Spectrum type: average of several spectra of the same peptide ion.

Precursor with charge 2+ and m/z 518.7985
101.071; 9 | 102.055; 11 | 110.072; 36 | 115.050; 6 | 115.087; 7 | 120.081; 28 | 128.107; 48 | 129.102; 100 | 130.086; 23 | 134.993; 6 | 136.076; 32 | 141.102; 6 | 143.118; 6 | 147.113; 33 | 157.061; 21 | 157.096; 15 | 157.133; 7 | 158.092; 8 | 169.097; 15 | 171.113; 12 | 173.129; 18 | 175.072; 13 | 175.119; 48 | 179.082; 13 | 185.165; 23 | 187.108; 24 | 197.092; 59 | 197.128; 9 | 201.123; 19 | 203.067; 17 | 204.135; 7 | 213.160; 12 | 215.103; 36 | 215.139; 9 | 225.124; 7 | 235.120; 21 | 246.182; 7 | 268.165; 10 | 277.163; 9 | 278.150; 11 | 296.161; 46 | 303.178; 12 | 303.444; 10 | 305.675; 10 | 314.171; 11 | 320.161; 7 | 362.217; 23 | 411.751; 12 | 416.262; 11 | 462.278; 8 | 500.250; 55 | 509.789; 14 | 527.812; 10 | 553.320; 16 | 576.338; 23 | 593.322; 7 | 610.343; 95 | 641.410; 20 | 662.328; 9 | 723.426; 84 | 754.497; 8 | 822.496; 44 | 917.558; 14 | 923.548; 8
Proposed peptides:
* (ac)-ATVLGHIQR: 99%
PTMs: acetylation on the N-terminus
Calculated monoisotopic mass: 1035.5825 Da
Intensity explained: 52%
Species: Escherichia coli
Order not shown by the fragments: none
Peak annotations: 101.071 imm Q, 110.072 imm H, 143.118 internal LG-28, 158.092 y1-17, 171.113 internal LG, 173.129 internal TV-28, 175.119 y1, 185.165 internal VL-28, 187.108 a2, 197.092 b2-18, 201.123 internal TV, 213.160 internal VL, 215.103 b2, 277.163 y4^2+, 296.161 b3-18, 303.178 y2, 305.675 y5^2+, 314.171 b3, 362.217 y6^2+, 411.751 y7^2+, 416.262 y3, 462.278 y8^2+, 509.789 parent-18^2+, 553.320 y4, 610.343 y5, 723.426 y6, 822.496 y7, 923.548 y8

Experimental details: The sample was obtained from Escherichia coli. The spectra were recorded with HCD fragmentation.